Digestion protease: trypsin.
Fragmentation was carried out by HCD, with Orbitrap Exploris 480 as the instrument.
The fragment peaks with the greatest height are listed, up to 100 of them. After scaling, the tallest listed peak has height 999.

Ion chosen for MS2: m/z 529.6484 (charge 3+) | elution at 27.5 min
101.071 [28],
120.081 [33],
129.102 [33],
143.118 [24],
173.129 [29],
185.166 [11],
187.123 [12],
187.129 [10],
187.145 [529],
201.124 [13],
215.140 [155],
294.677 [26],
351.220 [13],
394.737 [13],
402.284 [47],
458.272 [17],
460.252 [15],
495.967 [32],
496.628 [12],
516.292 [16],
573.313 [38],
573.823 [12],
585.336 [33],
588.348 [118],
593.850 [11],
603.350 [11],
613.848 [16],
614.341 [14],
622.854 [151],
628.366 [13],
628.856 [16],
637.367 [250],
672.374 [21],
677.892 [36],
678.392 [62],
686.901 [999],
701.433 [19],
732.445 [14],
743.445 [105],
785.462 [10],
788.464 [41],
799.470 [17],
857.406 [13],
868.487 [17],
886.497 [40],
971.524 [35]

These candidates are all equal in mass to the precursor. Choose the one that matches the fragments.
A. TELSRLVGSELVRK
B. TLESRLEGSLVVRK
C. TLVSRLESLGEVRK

It's C: TLVSRLESLGEVRK. Looking at matched b and y ions, we get 5 for A, 4 for B and 14 for C.

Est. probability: 0.99
Explained peaks:
mz,ion
129.102,y1-H2O
173.129,int. SL-CO
187.145,a2
201.124,int. SL
215.140,b2
294.677,y5²⁺
351.220,y6²⁺
394.737,y7²⁺
402.284,y3
458.272,y12³⁺
495.967,y13³⁺
585.336,y10-NH3²⁺
588.348,y5
593.850,y10²⁺
628.366,y11-H2O²⁺
628.856,y11-NH3²⁺
637.367,y11²⁺
677.892,y12-H2O²⁺
678.392,y12-NH3²⁺
686.901,y12²⁺
701.433,y6
743.445,y13²⁺
788.464,y7
799.470,b7
868.487,b8-H2O
886.497,b8